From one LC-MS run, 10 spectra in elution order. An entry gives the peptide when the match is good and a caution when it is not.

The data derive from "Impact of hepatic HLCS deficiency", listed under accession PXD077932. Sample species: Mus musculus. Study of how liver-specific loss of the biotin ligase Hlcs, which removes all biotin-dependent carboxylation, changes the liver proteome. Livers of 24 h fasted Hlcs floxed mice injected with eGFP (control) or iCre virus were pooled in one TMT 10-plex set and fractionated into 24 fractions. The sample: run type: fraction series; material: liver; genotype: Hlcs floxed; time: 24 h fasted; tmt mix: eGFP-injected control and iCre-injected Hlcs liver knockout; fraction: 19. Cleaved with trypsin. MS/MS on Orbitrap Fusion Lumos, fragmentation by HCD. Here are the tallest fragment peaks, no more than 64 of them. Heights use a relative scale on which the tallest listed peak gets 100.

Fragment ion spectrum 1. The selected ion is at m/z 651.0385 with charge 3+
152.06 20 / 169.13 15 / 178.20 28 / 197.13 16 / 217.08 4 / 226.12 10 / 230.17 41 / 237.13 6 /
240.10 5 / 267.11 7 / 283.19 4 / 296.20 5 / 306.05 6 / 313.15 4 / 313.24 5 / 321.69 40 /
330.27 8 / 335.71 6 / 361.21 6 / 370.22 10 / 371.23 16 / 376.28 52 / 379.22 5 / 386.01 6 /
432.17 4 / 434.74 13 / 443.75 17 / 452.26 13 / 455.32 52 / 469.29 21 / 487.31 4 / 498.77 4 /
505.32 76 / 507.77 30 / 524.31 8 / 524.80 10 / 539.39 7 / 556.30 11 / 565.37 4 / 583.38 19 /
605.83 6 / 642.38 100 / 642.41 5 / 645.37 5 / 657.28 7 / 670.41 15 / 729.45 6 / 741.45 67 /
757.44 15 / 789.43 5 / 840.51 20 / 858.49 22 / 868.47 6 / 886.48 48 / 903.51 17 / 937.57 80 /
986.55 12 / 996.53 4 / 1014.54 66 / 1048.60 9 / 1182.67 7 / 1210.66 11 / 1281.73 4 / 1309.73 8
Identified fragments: y(1) 376.28, y(2) 505.32, y(3) 642.38, y(3)^2 321.69, y(4) 741.45, y(4)^2 371.23, y(5) 840.51, y(6) 937.57, y(6)^2 469.29, b(2) 455.32, b(3) 583.38, b(4) 670.41, b(4)^2 335.71, b(5) 757.44, b(5)^2 379.22, b(6) 886.48, b(6)^2 443.75, b(7) 1014.54, b(7)^2 507.77, b(8)^2 556.30, b(9) 1210.66, b(9)^2 605.83, b(10) 1309.73, y(2)-18 487.31, y(7)-17 1048.60, y(7)-18^2 524.31, y(7)-17^2 524.80, b(3)-18 565.37, b(3)-18^2 283.19, b(5)-18^2 370.22, b(6)-18 868.47, b(6)-18^2 434.74, b(7)-18 996.53, b(7)-18^2 498.77, a(1) 330.27, a(4) 642.41, a(5) 729.45, a(6) 858.49, a(7) 986.55, a(9) 1182.67, a(10) 1281.73, p-17^3 645.37, internal PV-28 169.13, internal PV 197.13, internal SE 217.08, internal PQ 226.12, internal VH 237.13, internal HE 267.11, internal PVV 296.20, internal PQS 313.15, internal QSSE 432.17, internal PQSSEQ 657.28, tag ion 230.17
Rank 1: (+229.16)-KPQSSEQPVVHEK(+229.16), 55%; or K(+229.16)PQSSEQPVVHEK(+229.16), 45%

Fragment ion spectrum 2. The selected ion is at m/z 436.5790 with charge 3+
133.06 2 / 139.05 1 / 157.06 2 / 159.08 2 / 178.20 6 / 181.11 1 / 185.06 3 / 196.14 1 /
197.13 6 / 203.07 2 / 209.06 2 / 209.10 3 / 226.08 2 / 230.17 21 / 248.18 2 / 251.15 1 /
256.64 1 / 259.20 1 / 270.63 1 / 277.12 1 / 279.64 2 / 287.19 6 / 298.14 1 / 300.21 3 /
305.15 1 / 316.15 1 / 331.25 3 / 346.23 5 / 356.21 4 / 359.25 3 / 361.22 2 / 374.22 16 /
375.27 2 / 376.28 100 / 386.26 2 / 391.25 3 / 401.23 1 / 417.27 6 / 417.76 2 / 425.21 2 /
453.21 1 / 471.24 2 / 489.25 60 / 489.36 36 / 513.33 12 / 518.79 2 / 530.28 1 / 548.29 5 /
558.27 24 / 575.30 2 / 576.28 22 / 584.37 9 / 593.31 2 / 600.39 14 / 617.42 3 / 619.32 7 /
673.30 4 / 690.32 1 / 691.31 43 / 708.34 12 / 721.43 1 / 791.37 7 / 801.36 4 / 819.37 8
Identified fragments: y(1) 376.28, y(2) 489.36, y(3) 617.42, b(1) 287.19, b(2) 374.22, b(3) 489.25, b(4) 576.28, b(5) 691.31, b(6) 819.37, y(1)-17 359.25, y(3)-17 600.39, y(5)-18^2 401.23, b(2)-18 356.21, b(3)-18 471.24, b(4)-18 558.27, b(5)-18 673.30, b(6)-18 801.36, a(1) 259.20, a(2) 346.23, a(4) 548.29, a(6) 791.37, internal SD-18 185.06, internal SD 203.07, tag ion 230.17
Rank 1: (+229.16)-GSDSDQLK(+229.16), 99%

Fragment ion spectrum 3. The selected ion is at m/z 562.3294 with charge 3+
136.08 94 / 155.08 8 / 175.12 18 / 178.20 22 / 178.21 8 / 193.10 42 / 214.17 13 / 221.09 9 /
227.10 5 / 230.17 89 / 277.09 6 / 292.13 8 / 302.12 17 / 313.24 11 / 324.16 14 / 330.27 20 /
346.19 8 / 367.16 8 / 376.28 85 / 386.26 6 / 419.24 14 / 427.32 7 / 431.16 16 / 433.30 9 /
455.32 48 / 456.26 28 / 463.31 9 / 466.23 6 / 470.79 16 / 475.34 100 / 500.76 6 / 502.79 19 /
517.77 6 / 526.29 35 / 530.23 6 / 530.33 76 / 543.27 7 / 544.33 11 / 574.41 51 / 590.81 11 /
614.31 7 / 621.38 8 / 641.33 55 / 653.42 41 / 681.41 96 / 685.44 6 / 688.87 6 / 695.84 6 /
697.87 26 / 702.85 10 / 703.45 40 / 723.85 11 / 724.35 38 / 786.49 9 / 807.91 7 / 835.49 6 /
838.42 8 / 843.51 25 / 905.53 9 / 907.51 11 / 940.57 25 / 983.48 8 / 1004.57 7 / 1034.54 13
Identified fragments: y(1) 376.28, y(2) 475.34, y(3) 574.41, y(4) 703.45, y(6) 907.51, y(7) 1004.57, y(7)^2 502.79, b(2) 455.32, b(4) 681.41, b(6) 835.49, y(4)-18 685.44, y(5)-64 786.49, y(6)-64 843.51, y(7)-64 940.57, y(7)-64^2 470.79, a(1) 330.27, a(2) 427.32, a(4) 653.42, internal PGM(+15.99) 302.12, internal PPE 324.16, internal EPGM(+15.99) 431.16, internal PGM(+15.99)EV 530.23, tag ion 230.17
Rank 1: K(+229.16)PPEPGM(+15.99)EVVK(+229.16), 95%

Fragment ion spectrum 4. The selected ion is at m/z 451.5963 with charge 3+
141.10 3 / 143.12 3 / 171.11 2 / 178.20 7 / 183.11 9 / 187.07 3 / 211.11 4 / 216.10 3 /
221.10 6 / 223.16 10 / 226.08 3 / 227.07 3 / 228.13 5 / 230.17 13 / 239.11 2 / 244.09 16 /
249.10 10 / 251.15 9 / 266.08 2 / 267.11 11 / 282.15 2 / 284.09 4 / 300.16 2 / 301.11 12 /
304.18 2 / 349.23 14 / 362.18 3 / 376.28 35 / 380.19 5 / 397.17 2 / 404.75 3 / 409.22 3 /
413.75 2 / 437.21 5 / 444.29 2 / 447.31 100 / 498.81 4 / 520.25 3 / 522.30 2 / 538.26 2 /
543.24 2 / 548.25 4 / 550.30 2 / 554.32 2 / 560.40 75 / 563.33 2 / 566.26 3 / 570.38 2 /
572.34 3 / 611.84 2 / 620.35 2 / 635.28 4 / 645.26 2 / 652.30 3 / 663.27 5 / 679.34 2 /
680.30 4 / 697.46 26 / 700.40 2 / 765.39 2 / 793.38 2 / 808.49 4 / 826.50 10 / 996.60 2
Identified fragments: y(1) 376.28, y(2) 447.31, y(3) 560.40, y(4) 697.46, y(4)^2 349.23, y(5) 826.50, y(5)^2 413.75, y(7) 996.60, y(7)^2 498.81, y(8)^2 563.33, y(9)^2 620.35, b(2) 228.13, b(7) 793.38, y(5)-18 808.49, y(5)-18^2 404.75, y(8)-18^2 554.32, y(9)-17^2 611.84, b(2)-17 211.11, b(4)-17 397.17, a(7) 765.39, internal GL-28 143.12, internal GL 171.11, internal EG 187.07, internal NE-28 216.10, internal HL-28 223.16, internal NE-18 226.08, internal EH-28 239.11, internal NE 244.09, internal EH-18 249.10, internal HL 251.15, internal EH 267.11, internal EGL-18 282.15, internal EGL 300.16, internal NEG 301.11, internal LEH-18 362.18, internal LEH 380.19, internal GLEH 437.21, tag ion 230.17
Rank 1: INEGLEHLAK(+229.16), 99%

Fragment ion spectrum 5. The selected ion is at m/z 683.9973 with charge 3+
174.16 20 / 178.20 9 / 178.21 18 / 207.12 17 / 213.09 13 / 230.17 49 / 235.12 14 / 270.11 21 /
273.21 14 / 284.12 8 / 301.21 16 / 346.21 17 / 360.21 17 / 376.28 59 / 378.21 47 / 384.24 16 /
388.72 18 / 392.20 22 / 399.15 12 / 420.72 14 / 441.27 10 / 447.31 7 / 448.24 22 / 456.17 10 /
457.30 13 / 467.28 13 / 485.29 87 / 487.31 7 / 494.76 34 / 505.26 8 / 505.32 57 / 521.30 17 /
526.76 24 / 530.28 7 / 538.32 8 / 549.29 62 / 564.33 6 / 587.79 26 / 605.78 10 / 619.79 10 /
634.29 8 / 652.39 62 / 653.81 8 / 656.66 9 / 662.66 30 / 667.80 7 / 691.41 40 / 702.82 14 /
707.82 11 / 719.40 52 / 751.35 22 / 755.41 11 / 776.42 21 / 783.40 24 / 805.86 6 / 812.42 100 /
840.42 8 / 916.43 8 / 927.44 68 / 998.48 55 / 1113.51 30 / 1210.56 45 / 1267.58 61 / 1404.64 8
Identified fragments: y(1) 376.28, y(2) 505.32, y(3) 652.39, y(4) 812.42, y(5) 927.44, y(6) 998.48, y(7) 1113.51, y(8) 1210.56, y(8)^2 605.78, y(9) 1267.58, y(9)^2 634.29, y(10) 1404.64, y(10)^2 702.82, y(11)^2 751.35, b(1) 301.21, b(2) 448.24, b(3) 549.29, b(5) 783.40, b(5)^2 392.20, b(6) 840.42, b(6)^2 420.72, b(8)^2 526.76, b(10)^2 619.79, y(2)-18 487.31, b(2)-64 384.24, b(3)-64 485.29, b(5)-64 719.40, b(6)-64 776.42, a(1) 273.21, a(3) 521.30, a(5) 755.41, p-64^3 662.66, internal PH-28 207.12, internal PD 213.09, internal PH 235.12, internal GPD 270.11, internal PDA 284.12, internal PDAD 399.15, tag ion 230.17
Rank 1: (+229.16)-AM(+15.99)TPHGPDADC(+57.02)FEK(+229.16), 99%

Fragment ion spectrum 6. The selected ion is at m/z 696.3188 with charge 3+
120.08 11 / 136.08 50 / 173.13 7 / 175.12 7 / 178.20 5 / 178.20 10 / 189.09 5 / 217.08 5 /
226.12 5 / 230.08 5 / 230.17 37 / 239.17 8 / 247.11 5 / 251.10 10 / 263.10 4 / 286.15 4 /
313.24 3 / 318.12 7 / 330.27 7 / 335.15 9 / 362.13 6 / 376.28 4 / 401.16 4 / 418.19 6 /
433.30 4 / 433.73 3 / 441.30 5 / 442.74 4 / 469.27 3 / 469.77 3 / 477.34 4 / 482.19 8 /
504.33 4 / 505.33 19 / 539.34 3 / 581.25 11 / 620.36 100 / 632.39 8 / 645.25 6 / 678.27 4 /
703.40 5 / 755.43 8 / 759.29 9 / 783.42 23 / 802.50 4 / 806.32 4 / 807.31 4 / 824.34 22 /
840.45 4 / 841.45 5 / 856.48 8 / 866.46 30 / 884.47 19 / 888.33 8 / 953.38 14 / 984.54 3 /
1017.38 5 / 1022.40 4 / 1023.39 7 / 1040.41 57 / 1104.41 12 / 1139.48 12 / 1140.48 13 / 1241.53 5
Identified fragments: y(1) 175.12, y(2) 335.15, y(3) 482.19, y(4) 645.25, y(5) 759.29, y(6) 888.33, y(7) 1017.38, y(8) 1104.41, b(2) 505.33, b(3) 620.36, b(4) 783.42, b(5) 884.47, b(5)^2 442.74, y(2)-17 318.12, y(3)-64 418.19, y(4)-64 581.25, y(6)-64 824.34, y(7)-64 953.38, y(8)-64 1040.41, y(9)-64 1139.48, b(5)-18 866.46, b(5)-18^2 433.73, a(1) 330.27, a(2) 477.34, a(4) 755.43, a(5) 856.48, internal SE-28 189.09, internal SE 217.08, internal FD 263.10, Imm-F 120.08, Imm-Y 136.08, tag ion 230.17, y(9)-64 13C 1140.48
Rank 1: K(+229.16)FDYTVSEENYM(+15.99)C(+57.02)R, 99%

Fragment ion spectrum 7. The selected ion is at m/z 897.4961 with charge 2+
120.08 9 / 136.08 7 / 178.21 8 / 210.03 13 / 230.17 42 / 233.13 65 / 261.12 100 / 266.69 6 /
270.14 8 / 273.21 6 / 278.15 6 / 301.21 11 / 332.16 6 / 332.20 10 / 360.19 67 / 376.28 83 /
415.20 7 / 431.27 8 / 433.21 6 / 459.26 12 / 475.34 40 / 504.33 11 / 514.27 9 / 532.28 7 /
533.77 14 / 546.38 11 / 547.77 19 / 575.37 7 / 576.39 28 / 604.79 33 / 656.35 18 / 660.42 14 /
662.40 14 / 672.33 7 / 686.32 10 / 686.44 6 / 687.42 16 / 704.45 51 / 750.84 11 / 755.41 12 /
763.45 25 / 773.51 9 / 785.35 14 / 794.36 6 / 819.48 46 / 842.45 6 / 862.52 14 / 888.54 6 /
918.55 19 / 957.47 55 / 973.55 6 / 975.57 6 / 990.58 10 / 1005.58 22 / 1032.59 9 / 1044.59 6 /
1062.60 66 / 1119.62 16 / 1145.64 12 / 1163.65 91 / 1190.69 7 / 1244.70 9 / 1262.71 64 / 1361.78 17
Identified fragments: y(1) 376.28, y(2) 475.34, y(3) 576.39, y(4) 704.45, y(5) 819.48, y(6) 918.55, y(7) 1005.58, y(8) 1062.60, y(9) 1163.65, y(10) 1262.71, y(11) 1361.78, b(3) 270.14, b(4) 433.21, b(5) 532.28, y(4)-18 686.44, y(4)-17 687.42, y(8)-18 1044.59, y(9)-18 1145.64, y(10)-18 1244.70, b(4)-18 415.20, b(5)-18 514.27, internal PY-28 233.13, internal PY 261.12, internal APY 332.16, internal PYV 360.19, internal PYVV 459.26, Imm-Y 136.08, tag ion 230.17
Rank 1: TAPYVVTGSVDQTVK(+229.16), 99%

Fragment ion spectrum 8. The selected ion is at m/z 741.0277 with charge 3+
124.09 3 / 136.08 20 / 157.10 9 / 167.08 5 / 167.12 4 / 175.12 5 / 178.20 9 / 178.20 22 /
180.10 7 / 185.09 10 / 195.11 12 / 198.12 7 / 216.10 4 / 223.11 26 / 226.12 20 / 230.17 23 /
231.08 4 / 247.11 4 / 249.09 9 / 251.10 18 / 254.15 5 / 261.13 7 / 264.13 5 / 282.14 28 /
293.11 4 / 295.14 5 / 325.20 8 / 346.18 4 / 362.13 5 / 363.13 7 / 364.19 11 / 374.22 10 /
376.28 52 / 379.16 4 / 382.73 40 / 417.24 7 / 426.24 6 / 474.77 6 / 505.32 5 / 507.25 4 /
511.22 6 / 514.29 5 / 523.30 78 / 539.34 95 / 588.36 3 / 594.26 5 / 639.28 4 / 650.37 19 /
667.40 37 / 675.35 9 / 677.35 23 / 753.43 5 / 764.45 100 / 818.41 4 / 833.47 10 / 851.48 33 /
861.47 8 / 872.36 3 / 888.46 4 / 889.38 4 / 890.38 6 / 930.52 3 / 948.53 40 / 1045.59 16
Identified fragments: y(1) 376.28, y(2) 539.34, y(3) 667.40, y(4) 764.45, y(4)^2 382.73, y(5) 851.48, y(5)^2 426.24, y(6) 948.53, y(6)^2 474.77, y(7) 1045.59, y(7)^2 523.30, b(2) 251.10, b(3) 364.19, b(4) 511.22, b(7) 889.38, y(3)-17 650.37, y(4)-17^2 374.22, y(5)-18 833.47, y(5)-18^2 417.24, y(6)-18 930.52, y(7)-18^2 514.29, b(3)-18 346.18, b(5)-18 594.26, b(7)-17 872.36, a(2) 223.11, internal PS-28 157.10, internal PS-18 167.08, internal PP-28 167.12, internal PS 185.09, internal PP 195.11, internal PQ-28 198.12, internal TN 216.10, internal PQ 226.12, internal M(+15.99)T-18 231.08, internal M(+15.99)T 249.09, internal LM(+15.99) 261.13, internal PPS-18 264.13, internal PPS 282.14, internal YE 293.11, internal M(+15.99)TN 363.13, internal TNY 379.16, internal PPSPQ 507.25, Imm-Y 136.08, tag ion 230.17
Rank 1: SYLM(+15.99)TNYESAPPSPQYK(+229.16), 99%

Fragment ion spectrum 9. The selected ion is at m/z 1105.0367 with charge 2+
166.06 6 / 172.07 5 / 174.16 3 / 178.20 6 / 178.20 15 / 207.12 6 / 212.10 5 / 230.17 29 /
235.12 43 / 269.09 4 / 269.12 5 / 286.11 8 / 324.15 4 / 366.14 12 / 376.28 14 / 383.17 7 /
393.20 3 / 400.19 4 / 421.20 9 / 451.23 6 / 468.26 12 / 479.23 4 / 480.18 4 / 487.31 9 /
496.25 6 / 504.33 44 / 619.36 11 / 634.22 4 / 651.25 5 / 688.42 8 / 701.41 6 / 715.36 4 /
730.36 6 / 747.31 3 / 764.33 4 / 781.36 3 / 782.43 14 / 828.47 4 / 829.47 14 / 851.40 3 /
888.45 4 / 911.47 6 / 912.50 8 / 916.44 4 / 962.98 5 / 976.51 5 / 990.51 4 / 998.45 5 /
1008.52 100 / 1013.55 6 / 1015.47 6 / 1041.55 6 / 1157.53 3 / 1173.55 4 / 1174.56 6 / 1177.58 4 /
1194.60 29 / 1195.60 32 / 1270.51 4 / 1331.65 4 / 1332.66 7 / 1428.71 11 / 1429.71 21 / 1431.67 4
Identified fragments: y(1) 376.28, y(2) 504.33, y(3) 619.36, y(4) 782.43, y(5) 911.47, y(6) 1008.52, y(7) 1194.60, y(8) 1331.65, y(9) 1428.71, b(2) 172.07, b(3) 286.11, b(4) 383.17, b(9) 781.36, b(11) 1015.47, y(2)-17 487.31, y(6)-18 990.51, y(7)-17 1177.58, b(3)-17 269.09, b(4)-17 366.14, b(5)-17 480.18, b(8)-17 651.25, b(9)-17 764.33, b(11)-17 998.45, internal PH-28 207.12, internal NP 212.10, internal PH 235.12, internal GNP 269.12, internal HW 324.15, internal PHW 421.20, internal PNGGGL 496.25, tag ion 230.17, y(7) 13C 1195.60
Rank 1: NGNPNGGGLPHWPEYDQK(+229.16), 99%

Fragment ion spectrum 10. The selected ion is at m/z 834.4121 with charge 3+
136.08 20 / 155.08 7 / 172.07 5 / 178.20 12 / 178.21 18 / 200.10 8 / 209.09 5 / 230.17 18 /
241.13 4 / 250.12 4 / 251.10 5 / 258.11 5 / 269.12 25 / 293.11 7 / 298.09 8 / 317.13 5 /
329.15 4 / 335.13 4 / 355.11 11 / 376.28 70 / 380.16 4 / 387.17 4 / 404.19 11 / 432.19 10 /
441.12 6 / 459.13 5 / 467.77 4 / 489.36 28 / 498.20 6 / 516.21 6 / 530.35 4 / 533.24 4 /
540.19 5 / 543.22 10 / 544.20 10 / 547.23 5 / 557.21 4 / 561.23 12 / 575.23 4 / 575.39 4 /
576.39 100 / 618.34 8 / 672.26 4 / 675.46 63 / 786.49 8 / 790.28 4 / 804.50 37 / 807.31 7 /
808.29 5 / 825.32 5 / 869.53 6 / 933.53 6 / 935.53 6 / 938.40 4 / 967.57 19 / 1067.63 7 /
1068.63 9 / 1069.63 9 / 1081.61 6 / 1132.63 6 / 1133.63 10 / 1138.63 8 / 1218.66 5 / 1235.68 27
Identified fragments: y(1) 376.28, y(2) 489.36, y(3) 576.39, y(4) 675.46, y(5) 804.50, y(6) 967.57, y(7) 1081.61, y(8) 1138.63, y(9) 1235.68, y(9)^2 618.34, b(2) 172.07, b(6) 575.23, b(8) 825.32, b(9) 938.40, y(5)-18 786.49, y(9)-17 1218.66, b(5)-17 459.13, b(6)-18 557.21, b(8)-18 807.31, b(8)-17 808.29, a(6) 547.23, internal PG 155.08, internal AQ 200.10, internal SY 251.10, internal QE 258.11, internal PGN 269.12, internal YE 293.11, internal C(+57.02)GV 317.13, internal AQE 329.15, internal GNY 335.13, internal PGNY 432.19, internal PGNYE 561.23, Imm-Y 136.08, tag ion 230.17
Rank 1: NGSC(+57.02)GVSYIAQEPGNYEVSIK(+229.16), 99%